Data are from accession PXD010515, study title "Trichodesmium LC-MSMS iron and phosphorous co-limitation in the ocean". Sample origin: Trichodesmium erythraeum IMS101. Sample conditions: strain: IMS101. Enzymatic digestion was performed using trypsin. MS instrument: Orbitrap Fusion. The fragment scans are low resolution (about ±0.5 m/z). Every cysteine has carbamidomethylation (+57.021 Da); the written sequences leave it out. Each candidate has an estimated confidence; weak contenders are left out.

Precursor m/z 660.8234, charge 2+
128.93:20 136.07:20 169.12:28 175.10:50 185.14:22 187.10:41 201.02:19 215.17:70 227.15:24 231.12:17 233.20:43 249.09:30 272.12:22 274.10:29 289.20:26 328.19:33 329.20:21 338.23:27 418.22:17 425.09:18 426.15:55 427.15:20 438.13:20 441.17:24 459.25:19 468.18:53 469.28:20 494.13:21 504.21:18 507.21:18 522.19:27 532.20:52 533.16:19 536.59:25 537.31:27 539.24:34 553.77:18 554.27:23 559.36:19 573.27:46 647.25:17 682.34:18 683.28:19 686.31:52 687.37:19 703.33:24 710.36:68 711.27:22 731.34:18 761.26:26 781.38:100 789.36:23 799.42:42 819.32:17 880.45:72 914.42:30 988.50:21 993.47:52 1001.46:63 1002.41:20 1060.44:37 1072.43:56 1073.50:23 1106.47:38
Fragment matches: 175.10 (y1), 231.12 (b2-H2O), 249.09 (b2), 272.12 (y2-NH3), 289.20 (y2), 426.15 (y3), 427.15 (y3 M+1), 494.13 (a5), 504.21 (b5-H2O), 522.19 (b5 or y4-NH3), 539.24 (y4), 686.31 (y5), 687.37 (y5 M+1), 799.42 (y6), 914.42 (y7), 1001.46 (y8), 1002.41 (y8 M+1), 1072.43 (y9), 1073.50 (y9 M+1)
Matches: {"M[Oxidation]TASDLFLHNR": "99%"}
Modifications: oxidation on M1 | Precursor error: +2.3 ppm | Share of listed intensity explained: 31% | Protein's organism: Trichodesmium erythraeum | Measured neutral mass: 1319.632 Da